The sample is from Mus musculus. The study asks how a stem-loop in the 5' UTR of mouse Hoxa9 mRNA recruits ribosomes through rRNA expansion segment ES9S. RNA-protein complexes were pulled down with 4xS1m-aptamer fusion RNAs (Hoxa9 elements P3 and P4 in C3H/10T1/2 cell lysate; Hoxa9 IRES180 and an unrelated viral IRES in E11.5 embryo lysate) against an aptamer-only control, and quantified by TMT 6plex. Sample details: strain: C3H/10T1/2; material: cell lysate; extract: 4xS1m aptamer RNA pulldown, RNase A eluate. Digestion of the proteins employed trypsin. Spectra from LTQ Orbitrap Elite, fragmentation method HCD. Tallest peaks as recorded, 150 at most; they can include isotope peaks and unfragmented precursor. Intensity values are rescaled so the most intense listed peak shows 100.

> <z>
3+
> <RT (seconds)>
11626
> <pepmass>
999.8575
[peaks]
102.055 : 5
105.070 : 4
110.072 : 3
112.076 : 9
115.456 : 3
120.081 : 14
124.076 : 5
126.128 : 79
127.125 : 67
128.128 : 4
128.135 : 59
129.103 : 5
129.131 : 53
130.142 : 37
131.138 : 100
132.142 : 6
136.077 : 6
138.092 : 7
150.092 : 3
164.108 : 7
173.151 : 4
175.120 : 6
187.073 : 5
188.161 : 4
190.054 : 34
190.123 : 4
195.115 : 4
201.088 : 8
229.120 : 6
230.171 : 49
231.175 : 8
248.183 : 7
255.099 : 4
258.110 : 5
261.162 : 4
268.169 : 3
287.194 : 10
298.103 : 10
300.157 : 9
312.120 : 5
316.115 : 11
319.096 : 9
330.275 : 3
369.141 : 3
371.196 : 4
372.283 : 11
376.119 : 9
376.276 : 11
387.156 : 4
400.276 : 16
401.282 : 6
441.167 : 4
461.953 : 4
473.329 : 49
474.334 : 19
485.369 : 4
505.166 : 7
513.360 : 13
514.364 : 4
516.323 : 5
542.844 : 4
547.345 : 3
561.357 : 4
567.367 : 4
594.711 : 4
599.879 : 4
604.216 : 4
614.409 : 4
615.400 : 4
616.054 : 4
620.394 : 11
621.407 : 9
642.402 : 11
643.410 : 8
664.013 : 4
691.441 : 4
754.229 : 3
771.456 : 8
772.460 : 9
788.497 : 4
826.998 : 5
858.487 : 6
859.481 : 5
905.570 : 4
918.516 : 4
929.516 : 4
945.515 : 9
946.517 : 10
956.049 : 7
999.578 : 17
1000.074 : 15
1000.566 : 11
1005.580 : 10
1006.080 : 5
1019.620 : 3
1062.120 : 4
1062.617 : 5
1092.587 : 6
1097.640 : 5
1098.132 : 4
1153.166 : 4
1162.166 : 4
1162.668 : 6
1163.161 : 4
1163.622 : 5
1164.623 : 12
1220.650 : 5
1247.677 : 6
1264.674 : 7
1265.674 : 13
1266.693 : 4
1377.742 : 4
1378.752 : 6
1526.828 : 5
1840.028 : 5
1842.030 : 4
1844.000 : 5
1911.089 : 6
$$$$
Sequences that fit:
1) (ac)-M(ox)EGEAVEAIVEESETFIK(tmt)GK(tmt)ER | 99%
Formula: C124[13C]8H215N29[15N]2O45S
Monoisotopic mass: 2996.5418 Da
Mass error: +3.0 ppm
Backbone bonds with an ion: 11 of 21
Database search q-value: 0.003
Source protein: Transcriptional repressor CTCF (Ctcf, Q61164)
Species: Mus musculus
Peak labels: y1 = 175.12 | y10²⁺ = 827.00 | y12 = 1911.09 | y12²⁺ = 956.05 | y13²⁺ = 1005.58 | y14²⁺ = 1062.12 | y15²⁺ = 1097.64 | y16²⁺ = 1162.17 | b1 = 190.05 | b2 = 319.10 | b3 = 376.12 | b4 = 505.17 | y16-H2O²⁺ = 1153.17 | b2-CH4SO = 255.10 | b3-CH4SO = 312.12 | b4-CH4SO = 441.17 | Imm-E = 102.06 | Imm-F = 120.08 | tag ion = 230.17 | reporter = 126.13 | reporter = 127.13 | reporter = 128.13 | reporter = 128.14 | reporter = 129.13 | reporter = 130.14 | reporter = 131.14 | reporter M+1 = 132.14 | tag ion M+1 = 231.18 | y13²⁺ M+1 = 1006.08 | y14²⁺ M+1 = 1062.62 | y16²⁺ M+1 = 1162.67 | y16²⁺ M+2 = 1163.16